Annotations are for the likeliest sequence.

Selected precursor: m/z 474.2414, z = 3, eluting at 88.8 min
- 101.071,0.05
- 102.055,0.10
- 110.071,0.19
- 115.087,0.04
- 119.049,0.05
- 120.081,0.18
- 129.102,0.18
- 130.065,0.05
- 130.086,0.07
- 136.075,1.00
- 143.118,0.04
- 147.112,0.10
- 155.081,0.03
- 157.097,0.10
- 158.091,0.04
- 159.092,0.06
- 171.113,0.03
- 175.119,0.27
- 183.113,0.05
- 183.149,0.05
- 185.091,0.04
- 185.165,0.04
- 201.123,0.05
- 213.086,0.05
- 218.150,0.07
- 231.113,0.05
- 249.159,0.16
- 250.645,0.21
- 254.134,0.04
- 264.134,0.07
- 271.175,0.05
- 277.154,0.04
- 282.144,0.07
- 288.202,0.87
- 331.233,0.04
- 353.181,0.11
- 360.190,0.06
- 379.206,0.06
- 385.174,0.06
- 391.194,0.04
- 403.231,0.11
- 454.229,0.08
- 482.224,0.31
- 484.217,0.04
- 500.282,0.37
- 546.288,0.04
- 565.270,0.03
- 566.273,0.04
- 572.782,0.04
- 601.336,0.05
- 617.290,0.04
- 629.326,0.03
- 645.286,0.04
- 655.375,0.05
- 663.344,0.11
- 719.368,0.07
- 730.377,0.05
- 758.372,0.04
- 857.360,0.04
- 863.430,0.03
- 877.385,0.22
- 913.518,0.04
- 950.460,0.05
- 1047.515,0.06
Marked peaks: 175.119 is y(1) +R, 288.202 is y(2) +L, 403.231 is y(3) +D, 500.282 is y(4) +P, 250.645 is y(4)^2+, 663.344 is y(5) +Y, 863.430 is y(7) +AE, 950.460 is y(8) +S, 1047.515 is y(9) +P, 572.782 is y(10)^2+ +P, 277.154 is b(2) +LY, 629.326 is b(6), 758.372 is b(7) +E, 158.091 is y(1)-NH3, 271.175 is y(2)-NH3, 249.159 is a(2), 601.336 is a(6), 730.377 is a(7), 157.097 is int PS-CO, 185.091 is int PS, 213.086 is int PD, 264.134 is int PPS-H2O, 282.144 is int PPS, 353.181 is int PPSA, 385.174 is int PSAE, 482.224 is int PPSAE, 645.286 is int PPSAEY, 102.055 is E immonium, 136.075 is Y immonium
First choice: LYPPSAEYPDLR (0.99)
Mods: none | Monoisotopic mass: 1419.7034 Da | Protein: Creatine kinase U-type, mitochondrial (Ckmt1, P30275) | Position in protein: 47-58 | Observed mass: 1419.702 Da

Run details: Species sampled: Mus musculus. The sample: genotype: wild type. Digestion was done with trypsin. Instrument and fragmentation method: Q Exactive Plus, HCD.